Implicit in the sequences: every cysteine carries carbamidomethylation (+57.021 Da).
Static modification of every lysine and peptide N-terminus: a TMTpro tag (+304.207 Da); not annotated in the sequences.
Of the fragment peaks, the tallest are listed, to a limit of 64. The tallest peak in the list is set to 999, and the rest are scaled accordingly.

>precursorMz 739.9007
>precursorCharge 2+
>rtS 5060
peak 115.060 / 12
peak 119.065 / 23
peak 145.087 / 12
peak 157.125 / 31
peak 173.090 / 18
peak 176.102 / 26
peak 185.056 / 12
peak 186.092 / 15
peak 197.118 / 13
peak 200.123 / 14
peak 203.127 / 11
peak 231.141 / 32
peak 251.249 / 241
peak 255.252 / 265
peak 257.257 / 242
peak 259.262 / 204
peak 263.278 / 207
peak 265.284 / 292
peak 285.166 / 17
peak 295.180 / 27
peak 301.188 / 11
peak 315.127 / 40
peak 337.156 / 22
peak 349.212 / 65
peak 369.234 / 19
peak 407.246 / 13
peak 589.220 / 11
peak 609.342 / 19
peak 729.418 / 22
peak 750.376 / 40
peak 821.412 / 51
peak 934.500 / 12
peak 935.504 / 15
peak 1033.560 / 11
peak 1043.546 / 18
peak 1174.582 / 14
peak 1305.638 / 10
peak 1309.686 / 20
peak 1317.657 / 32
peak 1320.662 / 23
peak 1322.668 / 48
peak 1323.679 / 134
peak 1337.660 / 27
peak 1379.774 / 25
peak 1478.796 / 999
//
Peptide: MANEAILQER
Probability: 0.90
Runners-up: none found
Elemental formula: C56[13C]7H108N16[15N]2O20S
Monoisotopic mass: 1477.7884 Da
Mass error: -1.0 ppm
Intensity explained: 33%
Cleavages seen: 4 of 9
Explained peaks: 1478.796 -> p+, 821.412 -> b5+, 750.376 -> b4+, 729.418 -> y6+, 1043.546 -> y9+, 934.500 -> b6+

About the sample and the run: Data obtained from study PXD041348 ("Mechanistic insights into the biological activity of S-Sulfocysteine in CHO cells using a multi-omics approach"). organism=Cricetulus griseus. Experimental condition: run type: fraction series; strain: CHO-K1 GS; material: cells; extract: tryptic peptides, high pH reversed-phase fraction; fraction: fraction 2. The protease here was trypsin. For these measurements the instrument was timsTOF Pro.